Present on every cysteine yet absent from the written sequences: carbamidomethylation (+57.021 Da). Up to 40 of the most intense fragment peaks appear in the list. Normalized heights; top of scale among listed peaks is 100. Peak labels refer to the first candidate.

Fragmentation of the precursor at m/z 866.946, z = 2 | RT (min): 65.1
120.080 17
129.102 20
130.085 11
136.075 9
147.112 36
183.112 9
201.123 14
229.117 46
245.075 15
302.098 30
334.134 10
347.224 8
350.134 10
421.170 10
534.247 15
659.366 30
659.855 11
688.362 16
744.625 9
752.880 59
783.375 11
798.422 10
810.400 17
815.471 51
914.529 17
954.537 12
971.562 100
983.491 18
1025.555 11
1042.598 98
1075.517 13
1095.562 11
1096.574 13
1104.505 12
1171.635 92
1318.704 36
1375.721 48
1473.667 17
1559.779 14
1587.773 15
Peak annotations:
- y1, 147.112
- y3, 347.224
- y6, 659.366
- y7, 815.471
- y8, 914.529
- y9, 971.562
- y10, 1042.598
- y11, 1171.635
- y12, 1318.704
- y12++, 659.855
- y13, 1375.721
- y13++, 688.362
- y14++, 752.880
- y15++, 810.400
- b2, 229.117
- b14, 1473.667
- y1-H2O, 129.102
- y1-NH3, 130.085
- y9-NH3, 954.537
- y10-NH3, 1025.555
- a2, 201.123
- int(DE), 245.075
- int(DEG), 302.098
- imm. F, 120.080
Candidates, best first:
1. LDEGFEAGVRPQSSLK, probability 99%
Chemical formula: C75H121N21O26
Matched intensity: 81%
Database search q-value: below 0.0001
Protein match: STAS domain-containing protein (MEDL_20594, A0A8S3RGW0)
Position in protein: 104-119

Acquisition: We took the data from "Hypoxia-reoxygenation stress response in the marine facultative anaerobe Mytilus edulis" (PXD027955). The material is from Mytilus edulis. Experimental condition: material: digestive gland mitochondria; extract: phosphoprotein enrichment; treatment: hypoxia-reoxygenation (10 min anoxia, 15 min reoxygenation). The digest was prepared with trypsin. The mass spectrometer was Q Exactive.